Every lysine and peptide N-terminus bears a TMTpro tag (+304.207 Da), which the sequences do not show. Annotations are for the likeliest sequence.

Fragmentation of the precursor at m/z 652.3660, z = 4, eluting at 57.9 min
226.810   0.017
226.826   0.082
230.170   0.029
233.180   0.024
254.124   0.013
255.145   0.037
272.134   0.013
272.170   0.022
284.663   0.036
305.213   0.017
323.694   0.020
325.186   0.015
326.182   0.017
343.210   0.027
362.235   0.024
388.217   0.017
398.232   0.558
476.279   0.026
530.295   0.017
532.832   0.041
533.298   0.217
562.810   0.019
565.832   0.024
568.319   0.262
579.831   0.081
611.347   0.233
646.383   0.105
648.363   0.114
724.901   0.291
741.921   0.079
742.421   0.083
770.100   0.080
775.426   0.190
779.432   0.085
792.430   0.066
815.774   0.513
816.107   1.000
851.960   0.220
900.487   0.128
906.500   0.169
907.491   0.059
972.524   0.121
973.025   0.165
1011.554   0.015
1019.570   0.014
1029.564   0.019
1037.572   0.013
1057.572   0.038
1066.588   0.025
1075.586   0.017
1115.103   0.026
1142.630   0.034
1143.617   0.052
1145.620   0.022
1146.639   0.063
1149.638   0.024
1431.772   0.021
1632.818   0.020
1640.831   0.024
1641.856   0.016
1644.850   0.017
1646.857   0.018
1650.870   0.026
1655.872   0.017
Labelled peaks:
272.170,y2
343.210,y3
568.319,y5
284.663,y5++
398.232,y7++
562.810,y10++
724.901,y13++
611.347,y17+++
1037.572,y19++
362.235,b1
476.279,b2
533.298,b3
646.383,b4
775.426,b5
579.831,b9++
741.921,b12++
906.500,b15++
255.145,y2-NH3
326.182,y3-NH3
1431.772,y13-NH3
972.524,y18-NH3++
1057.572,y20-NH3++
1011.554,b17-NH3++
325.186,internal PIN
305.213,intact tag
742.421,b12++ isotope
973.025,y18-NH3++ isotope
Top candidate: GNGIELGGRPINISEARPQAPR, 99%
Mods: only the fixed ones; Calculated mass: 2605.4373 Da; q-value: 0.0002; Protein's organism: Bdellovibrio bacteriovorus; Measured neutral mass: 2605.435 Da

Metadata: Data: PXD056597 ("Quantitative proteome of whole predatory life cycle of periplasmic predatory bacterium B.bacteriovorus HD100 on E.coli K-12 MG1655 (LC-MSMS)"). The sample was obtained from Bdellovibrio bacteriovorus HD100. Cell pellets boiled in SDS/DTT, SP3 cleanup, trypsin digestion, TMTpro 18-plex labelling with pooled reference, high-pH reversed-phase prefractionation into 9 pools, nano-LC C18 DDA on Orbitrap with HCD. Conditions of this sample: strain: HD100 and K-12 MG1655; material: cell pellet; genotype: wild type; medium: Ca/HEPES buffer. Digestion protease: trypsin. MS/MS acquired on Orbitrap Fusion Lumos.